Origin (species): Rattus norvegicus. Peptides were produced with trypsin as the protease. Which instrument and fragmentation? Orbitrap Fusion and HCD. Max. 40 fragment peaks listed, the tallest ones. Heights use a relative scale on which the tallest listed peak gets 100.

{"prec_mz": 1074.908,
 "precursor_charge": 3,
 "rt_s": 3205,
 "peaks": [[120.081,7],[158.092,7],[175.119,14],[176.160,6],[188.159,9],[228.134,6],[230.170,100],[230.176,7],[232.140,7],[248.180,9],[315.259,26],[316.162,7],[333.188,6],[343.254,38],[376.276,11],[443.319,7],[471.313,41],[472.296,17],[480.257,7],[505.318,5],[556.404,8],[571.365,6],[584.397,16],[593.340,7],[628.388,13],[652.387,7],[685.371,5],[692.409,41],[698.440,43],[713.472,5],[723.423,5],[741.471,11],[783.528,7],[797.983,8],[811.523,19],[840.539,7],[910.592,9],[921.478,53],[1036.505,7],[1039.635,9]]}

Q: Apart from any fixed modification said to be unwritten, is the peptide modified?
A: Yep: a TMT 6/10/11-plex tag on the N-terminus, oxidation on M8 and a TMT 6/10/11-plex tag on K9.

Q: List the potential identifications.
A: [+229.1629]-LQLNIVEM[+15.9949]K[+229.1629]DENATLDGGDVLFTGR [0.99]

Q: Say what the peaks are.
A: 120.081 [imm F] | 158.092 [y1-NH3] | 175.119 [y1] | 228.134 [int LN] | 230.170 [whole tag] | 232.140 [y2] | 315.259 [a1] | 316.162 [y3-NH3] | 333.188 [y3] | 343.254 [b1] | 443.319 [a2] | 471.313 [b2] | 480.257 [y4] | 556.404 [a3] | 584.397 [b3] | 593.340 [y5] | 692.409 [y6] | 698.440 [b4] | 783.528 [a5] | 811.523 [b5] | 910.592 [b6] | 921.478 [y9] | 1036.505 [y10] | 1039.635 [b7]